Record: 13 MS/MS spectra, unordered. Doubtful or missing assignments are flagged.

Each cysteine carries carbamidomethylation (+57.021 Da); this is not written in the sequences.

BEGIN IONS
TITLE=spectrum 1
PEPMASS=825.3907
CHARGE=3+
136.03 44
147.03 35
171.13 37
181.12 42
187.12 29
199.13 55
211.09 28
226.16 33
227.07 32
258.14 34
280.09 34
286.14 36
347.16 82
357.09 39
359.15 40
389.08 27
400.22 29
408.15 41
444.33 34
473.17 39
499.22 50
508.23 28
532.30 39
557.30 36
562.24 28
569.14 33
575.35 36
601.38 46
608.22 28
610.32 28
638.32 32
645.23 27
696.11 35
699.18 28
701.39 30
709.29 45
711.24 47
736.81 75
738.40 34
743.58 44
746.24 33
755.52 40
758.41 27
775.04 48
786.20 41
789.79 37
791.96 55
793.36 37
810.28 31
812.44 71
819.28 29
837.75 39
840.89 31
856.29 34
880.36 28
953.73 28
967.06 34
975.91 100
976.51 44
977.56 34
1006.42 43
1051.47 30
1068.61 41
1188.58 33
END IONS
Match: no confident match

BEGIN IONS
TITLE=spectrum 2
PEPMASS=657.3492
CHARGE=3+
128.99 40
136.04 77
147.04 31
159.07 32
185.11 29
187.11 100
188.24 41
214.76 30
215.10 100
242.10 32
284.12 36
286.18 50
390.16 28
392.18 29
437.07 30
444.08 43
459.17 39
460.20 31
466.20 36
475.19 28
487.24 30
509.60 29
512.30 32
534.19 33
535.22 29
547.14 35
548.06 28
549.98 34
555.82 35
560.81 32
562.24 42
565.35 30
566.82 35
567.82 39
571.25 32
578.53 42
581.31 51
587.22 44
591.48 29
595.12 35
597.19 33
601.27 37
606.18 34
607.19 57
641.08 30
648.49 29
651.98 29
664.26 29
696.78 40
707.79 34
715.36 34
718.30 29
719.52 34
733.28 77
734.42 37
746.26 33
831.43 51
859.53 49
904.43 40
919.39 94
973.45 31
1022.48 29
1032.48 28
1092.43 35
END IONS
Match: no peptide assigned

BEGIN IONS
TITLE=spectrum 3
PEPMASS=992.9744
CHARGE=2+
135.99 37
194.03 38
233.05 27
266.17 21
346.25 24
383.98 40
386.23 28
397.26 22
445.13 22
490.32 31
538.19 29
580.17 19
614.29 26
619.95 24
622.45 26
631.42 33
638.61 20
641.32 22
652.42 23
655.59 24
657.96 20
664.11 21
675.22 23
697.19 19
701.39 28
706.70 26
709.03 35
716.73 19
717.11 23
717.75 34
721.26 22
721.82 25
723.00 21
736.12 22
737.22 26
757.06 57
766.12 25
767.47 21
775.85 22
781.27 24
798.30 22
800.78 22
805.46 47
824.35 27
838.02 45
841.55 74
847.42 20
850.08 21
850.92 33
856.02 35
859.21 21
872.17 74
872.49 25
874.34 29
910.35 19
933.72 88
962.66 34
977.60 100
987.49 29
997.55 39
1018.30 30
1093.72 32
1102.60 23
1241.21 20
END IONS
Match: no confident match

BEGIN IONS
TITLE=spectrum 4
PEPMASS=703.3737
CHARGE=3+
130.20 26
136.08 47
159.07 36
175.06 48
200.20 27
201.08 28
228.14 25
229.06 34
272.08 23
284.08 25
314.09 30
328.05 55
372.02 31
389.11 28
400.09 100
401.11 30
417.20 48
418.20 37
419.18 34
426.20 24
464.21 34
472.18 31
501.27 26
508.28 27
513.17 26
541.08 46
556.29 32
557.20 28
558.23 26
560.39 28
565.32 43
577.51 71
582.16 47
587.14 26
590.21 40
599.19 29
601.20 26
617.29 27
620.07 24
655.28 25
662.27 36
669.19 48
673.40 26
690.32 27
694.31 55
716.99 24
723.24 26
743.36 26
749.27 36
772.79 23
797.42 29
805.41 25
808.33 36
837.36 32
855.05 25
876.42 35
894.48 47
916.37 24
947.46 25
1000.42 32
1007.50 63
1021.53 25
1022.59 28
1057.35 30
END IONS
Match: none found

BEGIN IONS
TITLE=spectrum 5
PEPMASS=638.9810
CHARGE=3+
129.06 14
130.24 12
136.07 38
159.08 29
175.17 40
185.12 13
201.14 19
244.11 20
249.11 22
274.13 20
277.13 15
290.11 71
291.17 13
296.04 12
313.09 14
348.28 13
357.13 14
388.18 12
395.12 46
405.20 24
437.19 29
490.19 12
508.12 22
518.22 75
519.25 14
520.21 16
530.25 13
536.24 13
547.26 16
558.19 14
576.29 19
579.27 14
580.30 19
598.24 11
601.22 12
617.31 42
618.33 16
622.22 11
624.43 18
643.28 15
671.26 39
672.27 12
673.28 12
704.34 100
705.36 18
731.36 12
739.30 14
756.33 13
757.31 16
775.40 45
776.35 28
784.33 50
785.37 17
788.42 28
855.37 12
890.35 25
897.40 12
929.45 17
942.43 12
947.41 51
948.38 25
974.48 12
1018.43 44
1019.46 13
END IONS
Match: unknown

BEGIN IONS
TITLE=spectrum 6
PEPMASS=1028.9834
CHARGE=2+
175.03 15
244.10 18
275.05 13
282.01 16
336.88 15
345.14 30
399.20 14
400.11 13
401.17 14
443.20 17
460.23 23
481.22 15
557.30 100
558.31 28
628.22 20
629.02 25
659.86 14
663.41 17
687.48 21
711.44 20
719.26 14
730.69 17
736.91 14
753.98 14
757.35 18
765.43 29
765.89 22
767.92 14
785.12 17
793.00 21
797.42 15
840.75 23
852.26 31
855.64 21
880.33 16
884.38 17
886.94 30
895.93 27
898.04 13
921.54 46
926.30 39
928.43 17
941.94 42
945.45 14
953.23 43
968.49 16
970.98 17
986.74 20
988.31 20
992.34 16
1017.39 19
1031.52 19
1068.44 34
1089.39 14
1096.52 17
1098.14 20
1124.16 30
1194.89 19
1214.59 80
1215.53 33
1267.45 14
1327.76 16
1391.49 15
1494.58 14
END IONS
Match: unidentified

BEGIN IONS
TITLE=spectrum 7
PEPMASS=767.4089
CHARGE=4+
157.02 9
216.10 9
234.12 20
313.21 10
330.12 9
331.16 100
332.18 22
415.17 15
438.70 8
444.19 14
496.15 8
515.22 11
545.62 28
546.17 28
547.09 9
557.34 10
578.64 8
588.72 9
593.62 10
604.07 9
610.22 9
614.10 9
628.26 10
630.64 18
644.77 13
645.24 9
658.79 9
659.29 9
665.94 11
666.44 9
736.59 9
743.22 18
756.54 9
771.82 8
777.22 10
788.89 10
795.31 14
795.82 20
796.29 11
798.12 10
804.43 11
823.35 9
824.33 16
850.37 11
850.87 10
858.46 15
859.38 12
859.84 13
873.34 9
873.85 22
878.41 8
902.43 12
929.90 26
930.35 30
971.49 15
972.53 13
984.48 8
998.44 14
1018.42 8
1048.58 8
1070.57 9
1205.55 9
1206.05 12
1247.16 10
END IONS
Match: none found

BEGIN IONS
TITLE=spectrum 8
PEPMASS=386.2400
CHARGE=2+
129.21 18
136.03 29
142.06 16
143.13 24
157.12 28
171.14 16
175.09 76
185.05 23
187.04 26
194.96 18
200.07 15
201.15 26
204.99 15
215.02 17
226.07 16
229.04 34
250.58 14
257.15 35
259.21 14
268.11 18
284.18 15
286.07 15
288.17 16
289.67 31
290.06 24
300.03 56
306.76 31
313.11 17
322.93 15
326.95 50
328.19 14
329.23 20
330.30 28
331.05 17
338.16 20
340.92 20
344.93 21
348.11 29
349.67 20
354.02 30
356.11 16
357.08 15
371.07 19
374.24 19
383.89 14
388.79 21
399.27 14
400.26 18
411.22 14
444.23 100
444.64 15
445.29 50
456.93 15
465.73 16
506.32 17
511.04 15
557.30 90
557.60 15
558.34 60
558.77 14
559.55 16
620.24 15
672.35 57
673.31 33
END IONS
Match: VDLAVVR (likely)
Annotation: 175.09 [y1], 187.04 [a2], 215.02 [b2], 300.03 [a3], 399.27 [b4], 444.23 [y4], 557.30 [y5], 672.35 [y6]

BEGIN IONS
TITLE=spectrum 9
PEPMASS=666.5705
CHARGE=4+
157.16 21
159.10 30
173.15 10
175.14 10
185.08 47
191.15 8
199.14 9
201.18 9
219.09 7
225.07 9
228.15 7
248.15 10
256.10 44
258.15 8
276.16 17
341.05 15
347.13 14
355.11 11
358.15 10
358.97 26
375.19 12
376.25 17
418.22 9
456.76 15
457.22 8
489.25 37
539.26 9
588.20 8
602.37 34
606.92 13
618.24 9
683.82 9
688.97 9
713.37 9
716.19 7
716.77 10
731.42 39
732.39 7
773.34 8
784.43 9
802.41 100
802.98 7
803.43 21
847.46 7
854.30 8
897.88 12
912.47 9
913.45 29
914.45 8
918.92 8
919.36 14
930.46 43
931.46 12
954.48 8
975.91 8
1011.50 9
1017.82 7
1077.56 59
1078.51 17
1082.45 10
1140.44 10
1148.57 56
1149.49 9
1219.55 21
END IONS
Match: no peptide assigned

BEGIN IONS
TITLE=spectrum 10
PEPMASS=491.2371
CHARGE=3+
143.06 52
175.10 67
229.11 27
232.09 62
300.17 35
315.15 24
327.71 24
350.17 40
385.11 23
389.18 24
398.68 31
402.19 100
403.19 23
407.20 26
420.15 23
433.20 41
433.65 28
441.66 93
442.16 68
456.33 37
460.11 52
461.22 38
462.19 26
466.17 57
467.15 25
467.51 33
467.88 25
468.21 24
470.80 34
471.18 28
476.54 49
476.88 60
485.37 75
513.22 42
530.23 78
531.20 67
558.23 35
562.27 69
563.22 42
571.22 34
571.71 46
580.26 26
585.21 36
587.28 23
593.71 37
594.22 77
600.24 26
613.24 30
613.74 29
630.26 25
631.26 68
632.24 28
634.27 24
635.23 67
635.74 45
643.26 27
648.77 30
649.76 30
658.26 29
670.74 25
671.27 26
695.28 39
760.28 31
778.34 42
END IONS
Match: none found

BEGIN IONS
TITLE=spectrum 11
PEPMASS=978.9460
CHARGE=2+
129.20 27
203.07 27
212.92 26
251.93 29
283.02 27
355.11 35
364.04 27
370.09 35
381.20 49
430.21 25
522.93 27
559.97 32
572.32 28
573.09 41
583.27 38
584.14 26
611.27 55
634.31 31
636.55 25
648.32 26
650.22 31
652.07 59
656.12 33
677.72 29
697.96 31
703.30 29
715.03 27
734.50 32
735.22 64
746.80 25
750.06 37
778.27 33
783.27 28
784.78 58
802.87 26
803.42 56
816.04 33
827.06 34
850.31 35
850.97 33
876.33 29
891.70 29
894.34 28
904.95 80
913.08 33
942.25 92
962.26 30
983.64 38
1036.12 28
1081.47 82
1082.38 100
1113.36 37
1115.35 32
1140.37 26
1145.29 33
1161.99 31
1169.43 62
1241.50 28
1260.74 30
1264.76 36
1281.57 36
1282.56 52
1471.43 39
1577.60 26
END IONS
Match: unknown

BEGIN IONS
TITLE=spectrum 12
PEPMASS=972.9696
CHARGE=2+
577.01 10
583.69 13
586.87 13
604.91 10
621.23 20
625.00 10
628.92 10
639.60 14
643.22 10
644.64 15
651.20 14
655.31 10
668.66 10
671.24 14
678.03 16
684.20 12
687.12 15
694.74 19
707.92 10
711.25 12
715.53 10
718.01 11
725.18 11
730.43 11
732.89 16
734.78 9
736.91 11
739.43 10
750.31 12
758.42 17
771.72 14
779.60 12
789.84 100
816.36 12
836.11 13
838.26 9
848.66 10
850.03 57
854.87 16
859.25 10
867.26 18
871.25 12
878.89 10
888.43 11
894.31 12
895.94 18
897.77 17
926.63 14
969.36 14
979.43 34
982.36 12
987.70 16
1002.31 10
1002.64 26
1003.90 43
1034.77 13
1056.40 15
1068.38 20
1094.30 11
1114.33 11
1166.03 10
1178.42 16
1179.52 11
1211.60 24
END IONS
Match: no reliable match

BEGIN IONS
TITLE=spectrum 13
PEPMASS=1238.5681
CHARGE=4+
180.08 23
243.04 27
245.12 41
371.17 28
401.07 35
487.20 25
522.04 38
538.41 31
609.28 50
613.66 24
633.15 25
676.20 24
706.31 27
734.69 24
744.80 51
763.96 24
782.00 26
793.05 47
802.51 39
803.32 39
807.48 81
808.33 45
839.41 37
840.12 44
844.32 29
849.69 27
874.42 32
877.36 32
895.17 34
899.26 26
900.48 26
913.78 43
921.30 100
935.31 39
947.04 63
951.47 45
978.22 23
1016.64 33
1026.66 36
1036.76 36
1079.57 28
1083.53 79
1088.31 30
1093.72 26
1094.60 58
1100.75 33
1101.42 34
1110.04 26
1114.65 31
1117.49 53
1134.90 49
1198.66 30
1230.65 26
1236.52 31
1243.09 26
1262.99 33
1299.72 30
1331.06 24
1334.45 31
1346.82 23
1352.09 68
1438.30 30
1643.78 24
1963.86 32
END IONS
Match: unassigned

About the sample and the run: The material is from Trichodesmium erythraeum IMS101. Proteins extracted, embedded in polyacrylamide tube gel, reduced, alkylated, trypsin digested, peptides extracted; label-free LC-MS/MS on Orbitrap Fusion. Sample details: strain: IMS101. enzyme=trypsin. The spectra were recorded on Orbitrap Fusion. MS2 resolution: low (0.5 m/z tolerance).